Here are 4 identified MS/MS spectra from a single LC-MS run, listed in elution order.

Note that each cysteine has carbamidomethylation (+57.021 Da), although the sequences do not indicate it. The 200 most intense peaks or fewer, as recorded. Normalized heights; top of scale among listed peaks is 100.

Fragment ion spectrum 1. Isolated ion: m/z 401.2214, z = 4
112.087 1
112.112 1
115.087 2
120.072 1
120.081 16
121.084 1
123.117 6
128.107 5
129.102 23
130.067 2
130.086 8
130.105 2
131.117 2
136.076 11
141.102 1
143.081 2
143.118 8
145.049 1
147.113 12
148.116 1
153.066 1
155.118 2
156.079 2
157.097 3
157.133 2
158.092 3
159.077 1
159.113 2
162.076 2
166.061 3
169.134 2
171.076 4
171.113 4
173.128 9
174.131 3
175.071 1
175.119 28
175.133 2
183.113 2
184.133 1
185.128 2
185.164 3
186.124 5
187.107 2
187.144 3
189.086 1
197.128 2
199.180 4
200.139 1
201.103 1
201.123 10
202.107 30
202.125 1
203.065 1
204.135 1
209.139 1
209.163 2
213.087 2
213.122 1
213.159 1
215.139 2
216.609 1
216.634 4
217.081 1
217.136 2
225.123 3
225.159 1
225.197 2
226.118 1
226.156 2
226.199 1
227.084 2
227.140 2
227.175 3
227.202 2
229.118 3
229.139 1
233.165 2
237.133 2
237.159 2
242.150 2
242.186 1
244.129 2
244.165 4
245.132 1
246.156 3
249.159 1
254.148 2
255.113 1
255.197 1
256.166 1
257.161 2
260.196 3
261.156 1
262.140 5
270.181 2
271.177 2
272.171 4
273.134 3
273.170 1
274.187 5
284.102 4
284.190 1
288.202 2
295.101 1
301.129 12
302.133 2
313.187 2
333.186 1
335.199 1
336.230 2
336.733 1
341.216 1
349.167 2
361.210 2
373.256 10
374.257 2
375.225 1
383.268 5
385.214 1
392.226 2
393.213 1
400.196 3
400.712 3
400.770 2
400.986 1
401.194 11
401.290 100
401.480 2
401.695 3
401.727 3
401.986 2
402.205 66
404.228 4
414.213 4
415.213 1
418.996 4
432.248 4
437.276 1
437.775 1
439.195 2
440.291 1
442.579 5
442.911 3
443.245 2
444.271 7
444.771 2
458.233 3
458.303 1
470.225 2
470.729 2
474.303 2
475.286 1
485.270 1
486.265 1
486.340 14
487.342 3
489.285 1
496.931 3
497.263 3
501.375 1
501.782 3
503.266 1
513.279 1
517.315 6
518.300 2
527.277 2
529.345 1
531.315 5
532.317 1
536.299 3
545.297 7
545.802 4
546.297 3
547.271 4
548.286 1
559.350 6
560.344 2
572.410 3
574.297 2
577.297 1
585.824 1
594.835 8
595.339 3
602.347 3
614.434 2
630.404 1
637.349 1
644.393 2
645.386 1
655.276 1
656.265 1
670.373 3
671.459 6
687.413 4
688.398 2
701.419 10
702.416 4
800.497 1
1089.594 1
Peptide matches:
1) LYHVSDSEGKLVVR: 99%
Annotated peaks:
y1	175.119
y2	274.187
y3	373.256
y4	486.340
y5	614.434
y6	671.459
y6^2+	336.230
y7	800.497
y8^2+	444.271
y9^2+	501.782
y10	1089.594
y10^2+	545.297
y11^2+	594.835
y12^3+	442.579
y13^3+	496.931
b3	414.213
b4	513.279
y1-17	158.092
y2-17	257.161
y10-18^2+	536.299
y11-18^2+	585.824
b6-18^2+	349.167
a2	249.159
VSD internal	302.133
YHV internal	400.196
HVSD internal	439.195
immonium R-17	112.087
immonium Y	136.076
y6^2+ isotope	336.733
y3 isotope	374.257
b3 isotope	415.213
y12^3+ isotope	442.911
y12^3+ 2nd isotope	443.245
y8^2+ isotope	444.771
y4 isotope	487.342
y13^3+ isotope	497.263
y10^2+ isotope	545.802
y11^2+ isotope	595.339

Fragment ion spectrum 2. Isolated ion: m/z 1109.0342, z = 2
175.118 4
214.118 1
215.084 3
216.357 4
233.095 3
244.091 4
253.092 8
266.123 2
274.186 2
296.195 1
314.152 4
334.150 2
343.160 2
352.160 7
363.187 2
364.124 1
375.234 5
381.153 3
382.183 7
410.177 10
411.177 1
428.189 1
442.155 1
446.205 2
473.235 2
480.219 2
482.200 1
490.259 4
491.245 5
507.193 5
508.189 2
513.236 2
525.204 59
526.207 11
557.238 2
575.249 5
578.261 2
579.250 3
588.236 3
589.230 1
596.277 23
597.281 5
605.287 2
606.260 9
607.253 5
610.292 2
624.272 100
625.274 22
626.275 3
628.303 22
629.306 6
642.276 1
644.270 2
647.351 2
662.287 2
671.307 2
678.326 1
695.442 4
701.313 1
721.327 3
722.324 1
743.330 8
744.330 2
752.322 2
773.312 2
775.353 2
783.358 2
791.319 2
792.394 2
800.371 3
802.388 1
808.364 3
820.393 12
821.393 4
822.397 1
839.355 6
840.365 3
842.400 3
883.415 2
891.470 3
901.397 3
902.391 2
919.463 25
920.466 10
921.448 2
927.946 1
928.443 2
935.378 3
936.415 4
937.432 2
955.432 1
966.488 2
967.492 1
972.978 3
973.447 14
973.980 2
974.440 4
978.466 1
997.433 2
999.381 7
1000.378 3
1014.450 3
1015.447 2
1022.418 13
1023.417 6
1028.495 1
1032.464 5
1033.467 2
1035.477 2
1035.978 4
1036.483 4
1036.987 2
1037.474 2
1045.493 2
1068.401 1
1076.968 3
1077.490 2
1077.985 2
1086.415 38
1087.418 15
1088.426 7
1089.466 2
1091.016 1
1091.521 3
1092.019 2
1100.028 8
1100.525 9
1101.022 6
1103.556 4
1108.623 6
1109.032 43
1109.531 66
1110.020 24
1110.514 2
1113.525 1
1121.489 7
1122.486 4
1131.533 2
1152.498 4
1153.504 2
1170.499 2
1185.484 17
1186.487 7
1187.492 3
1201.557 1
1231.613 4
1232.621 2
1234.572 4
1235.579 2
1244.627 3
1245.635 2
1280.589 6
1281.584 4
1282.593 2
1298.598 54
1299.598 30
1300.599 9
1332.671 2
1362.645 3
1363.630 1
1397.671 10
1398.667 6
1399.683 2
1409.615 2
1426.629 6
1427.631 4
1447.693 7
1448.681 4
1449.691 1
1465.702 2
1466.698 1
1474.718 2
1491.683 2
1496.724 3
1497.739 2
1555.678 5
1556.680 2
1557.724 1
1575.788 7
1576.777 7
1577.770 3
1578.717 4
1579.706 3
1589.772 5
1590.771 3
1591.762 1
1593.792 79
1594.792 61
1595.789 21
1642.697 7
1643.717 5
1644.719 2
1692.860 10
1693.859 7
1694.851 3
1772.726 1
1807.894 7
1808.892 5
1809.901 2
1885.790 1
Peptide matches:
1) GSQHDVPVVPLDMVDHQTDK: 99%
Annotated peaks:
y3	363.187
y4	491.245
y5	628.303
y6	743.330
y7	842.400
y8	973.447
y10	1201.557
y11	1298.598
y12	1397.671
y14	1593.792
y15	1692.860
y16	1807.894
y17^2+	972.978
b4	410.177
b5	525.204
b6	624.272
b7	721.327
b8	820.393
b9	919.463
b12	1244.627
b15	1589.772
b17^2+	927.946
b18^2+	978.466
b19^2+	1035.978
y4-18	473.235
y5-18	610.292
y8-18	955.432
y11-18	1280.589
y14-18	1575.788
y18-17^2+	1028.495
b5-18	507.193
b6-18	606.260
b8-18	802.388
a4	382.183
a6	596.277
a8	792.394
a9	891.470
p-18^2+	1100.028
p^2+	1109.032
HD internal	253.092
QH internal	266.123
VPV internal	296.195
HDV internal	352.160
QHD internal	381.153
QHDV internal	480.219
DHQT internal	482.200
PLDMVD internal	671.307
b4 isotope	411.177
b5 isotope	526.207
a6 isotope	597.281
b6 isotope	625.274
b6 2nd isotope	626.275
y5 isotope	629.306
y6 isotope	744.330
b8 isotope	821.393
b8 2nd isotope	822.397
b9 isotope	920.466
b17^2+ isotope	928.443
b19^2+ isotope	1036.483
b19^2+ 2nd isotope	1036.987
p-18^2+ isotope	1100.525
p-18^2+ 2nd isotope	1101.022
p^2+ isotope	1109.531
b12 isotope	1245.635
y11-18 isotope	1281.584
y11-18 2nd isotope	1282.593
y11 isotope	1299.598
y11 2nd isotope	1300.599
y12 isotope	1398.667
b15 isotope	1590.771
b15 2nd isotope	1591.762
y14 isotope	1594.792
y14 2nd isotope	1595.789
y15 isotope	1693.859
y15 2nd isotope	1694.851
y16 isotope	1808.892
y16 2nd isotope	1809.901
Further peaks fit a co-eluting peptide: MTVNESEQLVSCSM(ox)DDTVR (2+, m/z 1108.98): y1 175.118, b2 233.095, y2 274.186, y3 375.234, b4 446.205, y4 490.259, b5 575.249, y5 605.287, y6 752.322, b7 791.319, y7 839.355, y8 999.381, b9 1032.464, y9 1086.415, b10 1131.533, y10 1185.484, y12 1426.629, y13 1555.678, y14 1642.697, y16 1885.790

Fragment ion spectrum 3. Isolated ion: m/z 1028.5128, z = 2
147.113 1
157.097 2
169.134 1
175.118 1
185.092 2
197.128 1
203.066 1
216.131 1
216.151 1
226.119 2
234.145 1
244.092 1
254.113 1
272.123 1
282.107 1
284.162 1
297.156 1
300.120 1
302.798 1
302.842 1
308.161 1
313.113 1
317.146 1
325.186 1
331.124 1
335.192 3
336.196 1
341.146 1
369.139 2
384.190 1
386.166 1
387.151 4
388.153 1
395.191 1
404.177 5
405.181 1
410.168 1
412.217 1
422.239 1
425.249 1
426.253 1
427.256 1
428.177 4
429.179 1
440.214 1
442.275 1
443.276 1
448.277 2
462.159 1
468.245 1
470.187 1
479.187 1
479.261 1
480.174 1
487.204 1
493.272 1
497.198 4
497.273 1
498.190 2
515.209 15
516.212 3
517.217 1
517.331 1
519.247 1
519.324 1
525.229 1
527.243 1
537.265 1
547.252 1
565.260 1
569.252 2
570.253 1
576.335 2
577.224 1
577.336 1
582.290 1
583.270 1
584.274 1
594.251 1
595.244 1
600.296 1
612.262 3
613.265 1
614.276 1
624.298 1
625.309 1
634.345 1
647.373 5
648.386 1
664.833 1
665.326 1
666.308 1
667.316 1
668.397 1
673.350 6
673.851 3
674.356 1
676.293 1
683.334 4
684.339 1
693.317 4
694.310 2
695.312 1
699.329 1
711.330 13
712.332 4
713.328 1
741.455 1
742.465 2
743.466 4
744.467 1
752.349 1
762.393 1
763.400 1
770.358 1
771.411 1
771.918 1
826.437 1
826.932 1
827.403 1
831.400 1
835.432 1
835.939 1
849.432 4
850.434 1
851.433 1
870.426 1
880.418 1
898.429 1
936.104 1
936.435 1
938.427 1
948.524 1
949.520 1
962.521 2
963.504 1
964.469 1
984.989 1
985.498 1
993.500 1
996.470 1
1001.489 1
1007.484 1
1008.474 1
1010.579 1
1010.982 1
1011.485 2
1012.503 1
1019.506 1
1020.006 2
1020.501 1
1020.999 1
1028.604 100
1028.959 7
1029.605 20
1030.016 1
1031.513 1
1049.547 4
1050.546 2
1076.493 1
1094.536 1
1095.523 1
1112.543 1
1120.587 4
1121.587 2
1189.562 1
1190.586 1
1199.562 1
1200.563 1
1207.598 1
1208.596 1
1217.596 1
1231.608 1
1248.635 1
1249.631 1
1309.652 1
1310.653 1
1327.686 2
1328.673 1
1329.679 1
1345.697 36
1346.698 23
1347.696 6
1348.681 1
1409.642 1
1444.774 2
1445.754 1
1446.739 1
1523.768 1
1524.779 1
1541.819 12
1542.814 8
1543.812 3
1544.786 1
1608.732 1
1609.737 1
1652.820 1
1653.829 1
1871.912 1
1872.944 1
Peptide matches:
1) SPSDQPVPQASISDAGALTSK: 99%
Annotated peaks:
y1	147.113
y2	234.145
y3	335.192
y4	448.277
y6	576.335
y7	647.373
y8	762.393
y9	849.432
y10	962.521
y11	1049.547
y12	1120.587
y13	1248.635
y14	1345.697
y14^2+	673.350
y15	1444.774
y16	1541.819
y16^2+	771.411
y17^2+	835.432
y19	1871.912
y20^2+	984.989
b2	185.092
b3	272.123
b4	387.151
b5	515.209
b6	612.262
b7	711.330
b9	936.435
b10	1007.484
b12	1207.598
b14	1409.642
b17	1608.732
y2-18	216.131
y13-17	1231.608
y14-18	1327.686
y14-17	1328.673
y14-17^2+	664.833
y16-17	1524.779
y17-18^2+	826.437
b3-18	254.113
b4-18	369.139
b5-18	497.198
b5-17	498.190
b6-18	594.251
b6-17	595.244
b7-18	693.317
b7-17	694.310
b11-18	1076.493
a2	157.097
a7	683.334
p-18^2+	1019.506
p-17^2+	1020.006
PV-28 internal	169.134
PV internal	197.128
SD internal	203.066
QP internal	226.119
DQ internal	244.092
PSD-18 internal	282.107
PQA internal	297.156
PSD internal	300.120
SDQ-18 internal	313.113
QPV internal	325.186
SDQ internal	331.124
DQP internal	341.146
PQAS internal	384.190
QPVP internal	422.239
PSDQ internal	428.177
DQPV internal	440.214
PQASI internal	497.273
PSDQP internal	525.229
PSDQPV internal	624.298
y3 isotope	336.196
b4 isotope	388.153
PSDQ internal isotope	429.179
b5 isotope	516.212
b5 2nd isotope	517.217
y6 isotope	577.336
b6 isotope	613.265
y14^2+ isotope	673.851
y14^2+ 2nd isotope	674.356
a7 isotope	684.339
b7-17 isotope	695.312
b7 isotope	712.332
y8 isotope	763.400
y16^2+ isotope	771.918
y17-18^2+ isotope	826.932
y17^2+ isotope	835.939
y9 isotope	850.434
y9 2nd isotope	851.433
y20^2+ isotope	985.498
p-17^2+ isotope	1020.501
p-17^2+ 2nd isotope	1020.999
y11 isotope	1050.546
y12 isotope	1121.587
b12 isotope	1208.596
y13 isotope	1249.631
y14-17 isotope	1329.679
y14 isotope	1346.698
y14 2nd isotope	1347.696
y16 isotope	1542.814
y16 2nd isotope	1543.812
b17 isotope	1609.737

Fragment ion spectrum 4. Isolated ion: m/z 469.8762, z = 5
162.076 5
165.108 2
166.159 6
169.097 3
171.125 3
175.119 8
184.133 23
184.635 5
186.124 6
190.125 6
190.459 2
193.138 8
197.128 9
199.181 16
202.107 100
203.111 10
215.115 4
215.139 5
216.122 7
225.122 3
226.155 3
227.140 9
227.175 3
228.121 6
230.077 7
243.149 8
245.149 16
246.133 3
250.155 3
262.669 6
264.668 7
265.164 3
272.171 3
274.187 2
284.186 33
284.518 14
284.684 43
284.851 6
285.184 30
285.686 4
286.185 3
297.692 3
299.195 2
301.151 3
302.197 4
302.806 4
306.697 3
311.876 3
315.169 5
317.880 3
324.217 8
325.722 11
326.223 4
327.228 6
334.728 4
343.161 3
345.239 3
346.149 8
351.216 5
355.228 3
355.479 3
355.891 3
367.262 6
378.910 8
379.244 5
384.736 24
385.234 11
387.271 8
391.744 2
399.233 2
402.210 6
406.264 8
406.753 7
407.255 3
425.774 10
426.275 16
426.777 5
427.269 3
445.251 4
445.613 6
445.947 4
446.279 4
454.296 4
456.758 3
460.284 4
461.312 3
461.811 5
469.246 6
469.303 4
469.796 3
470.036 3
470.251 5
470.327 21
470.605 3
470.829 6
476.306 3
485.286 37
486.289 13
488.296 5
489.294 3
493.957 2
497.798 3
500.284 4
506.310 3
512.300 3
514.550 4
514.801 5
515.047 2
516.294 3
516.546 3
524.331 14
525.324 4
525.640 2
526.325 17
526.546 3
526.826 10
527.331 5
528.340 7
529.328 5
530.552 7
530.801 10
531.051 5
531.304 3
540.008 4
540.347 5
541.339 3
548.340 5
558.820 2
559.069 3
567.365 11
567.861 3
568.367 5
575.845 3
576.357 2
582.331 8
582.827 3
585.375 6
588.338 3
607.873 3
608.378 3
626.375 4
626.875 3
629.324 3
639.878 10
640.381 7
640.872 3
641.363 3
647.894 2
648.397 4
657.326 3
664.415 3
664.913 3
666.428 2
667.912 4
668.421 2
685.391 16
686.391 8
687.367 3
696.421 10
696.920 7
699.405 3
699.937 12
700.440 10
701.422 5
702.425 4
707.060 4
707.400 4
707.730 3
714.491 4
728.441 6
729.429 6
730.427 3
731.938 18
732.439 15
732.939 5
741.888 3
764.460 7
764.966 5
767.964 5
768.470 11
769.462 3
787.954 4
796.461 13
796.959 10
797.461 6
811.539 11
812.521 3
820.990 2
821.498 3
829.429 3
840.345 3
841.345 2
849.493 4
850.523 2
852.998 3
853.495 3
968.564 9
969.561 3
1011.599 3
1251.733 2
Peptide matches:
1) IIGKDNLEALQRPM(ox)LLHLVR: 90%
Annotated peaks:
y1	175.119
y2	274.187
y3	387.271
y4	524.331
y4^2+	262.669
y8^2+	497.798
y9^2+	575.845
y10^2+	639.878
y11^2+	696.421
y12^2+	731.938
y12^3+	488.296
y13^2+	796.461
y14^2+	852.998
y18^3+	707.060
b2	227.175
b6	641.363
y12-64^2+	699.937
y13-64^2+	764.460
y13-17^2+	787.954
a2	199.181
y10^2+ isotope	640.381
y11^2+ isotope	696.920
y12-64^2+ isotope	700.440
y18^3+ isotope	707.400
y18^3+ 2nd isotope	707.730
y12^2+ isotope	732.439
y12^2+ 2nd isotope	732.939
y13-64^2+ isotope	764.966
y13^2+ isotope	796.959
y13^2+ 2nd isotope	797.461
y14^2+ isotope	853.495

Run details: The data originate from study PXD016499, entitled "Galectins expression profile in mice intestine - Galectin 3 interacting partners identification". Species of origin: Mus musculus. Recorded for this sample: strain: C57BL/6; material: jejunum enterocytes. The digestion used trypsin. Dissociation method: HCD.